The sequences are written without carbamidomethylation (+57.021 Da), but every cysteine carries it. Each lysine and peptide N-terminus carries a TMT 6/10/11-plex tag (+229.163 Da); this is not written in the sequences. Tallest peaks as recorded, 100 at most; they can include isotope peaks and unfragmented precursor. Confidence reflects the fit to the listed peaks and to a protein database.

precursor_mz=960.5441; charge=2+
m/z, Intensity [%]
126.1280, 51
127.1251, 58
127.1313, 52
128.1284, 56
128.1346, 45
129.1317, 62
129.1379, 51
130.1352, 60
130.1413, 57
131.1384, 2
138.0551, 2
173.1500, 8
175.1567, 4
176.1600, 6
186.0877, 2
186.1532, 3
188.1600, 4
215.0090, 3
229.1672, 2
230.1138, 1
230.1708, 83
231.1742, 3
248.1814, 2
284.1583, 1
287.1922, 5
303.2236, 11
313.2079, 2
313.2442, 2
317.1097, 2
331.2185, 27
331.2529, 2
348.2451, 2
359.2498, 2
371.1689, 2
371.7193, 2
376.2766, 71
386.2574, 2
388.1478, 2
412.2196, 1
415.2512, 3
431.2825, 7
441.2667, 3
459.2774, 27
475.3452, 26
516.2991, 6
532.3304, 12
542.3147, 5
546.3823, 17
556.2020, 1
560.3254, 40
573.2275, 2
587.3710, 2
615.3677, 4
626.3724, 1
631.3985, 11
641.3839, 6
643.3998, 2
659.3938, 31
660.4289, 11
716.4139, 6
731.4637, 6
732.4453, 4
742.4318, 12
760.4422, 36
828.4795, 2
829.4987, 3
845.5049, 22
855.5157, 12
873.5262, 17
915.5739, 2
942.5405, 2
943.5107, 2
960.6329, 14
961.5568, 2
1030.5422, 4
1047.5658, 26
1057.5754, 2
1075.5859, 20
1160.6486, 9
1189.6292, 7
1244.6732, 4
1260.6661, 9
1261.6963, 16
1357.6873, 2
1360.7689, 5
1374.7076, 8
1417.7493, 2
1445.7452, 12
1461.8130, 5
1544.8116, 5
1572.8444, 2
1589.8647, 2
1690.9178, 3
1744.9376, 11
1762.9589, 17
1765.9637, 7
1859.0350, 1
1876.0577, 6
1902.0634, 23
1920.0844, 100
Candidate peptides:
1. TQTVTISDNANAVK, 99%
Mods: only the fixed ones
Error: +0.4 ppm
Share of listed intensity explained: 88%
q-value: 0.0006
Stretches of unproven order: S7-D8
Peak identities:
mz,ion
1920.0844,precursor
230.1708,tag ion
376.2766,y1
129.1317,reporter ion
130.1352,reporter ion
127.1251,reporter ion
130.1413,reporter ion
128.1284,reporter ion
127.1313,reporter ion
129.1379,reporter ion
126.1280,reporter ion
128.1346,reporter ion
560.3254,b3
760.4422,b5
659.3938,b4
459.2774,b2
331.2185,b1
475.3452,y2
1047.5658,y8
845.5049,y6
1075.5859,b8
546.3823,y3
873.5262,b6
1261.6963,y10
855.5157,b6-18
532.3304,a3
1445.7452,b12
742.4318,b5-18
660.4289,y4
303.2236,a1
631.3985,a4
1160.6486,y9
1260.6661,b10
1374.7076,b11
1189.6292,b9
431.2825,a2
731.4637,y5
641.3839,b4-18
1360.7689,y11
542.3147,b3-18
1544.8116,b13
1461.8130,y12
732.4453,a5
1030.5422,y8-17
1244.6732,y10-17
441.2667,b2-18
231.1742,tag ion iso1
643.3998,y4-17
828.4795,y6-17
186.0877,int NA
1589.8647,y13
1057.5754,b8-18
1357.6873,b11-17
371.1689,int NANA
942.5405,b7-18
317.1097,int SDN
1417.7493,a12
1572.8444,y13-17
131.1384,reporter ion
359.2498,y1-17
388.1478,int SDNA
943.5107,y7-17
230.1138,int QT

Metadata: Organism: Homo sapiens. Sample details: strain: iPSC line with NKX2-1 GFP and SFTPC tdTomato reporters; material: iPSC-derived alveolar epithelial type 2 cells; genotype: doxycycline-inducible KRAS G12D in AAVS1; extract: whole proteome; tmt mix: doxycycline vs vehicle. Digestion enzyme: trypsin. Tandem mass spectra were obtained on Q Exactive HF-X. Fragments with a clear isotope pattern were recalculated as singly charged ions.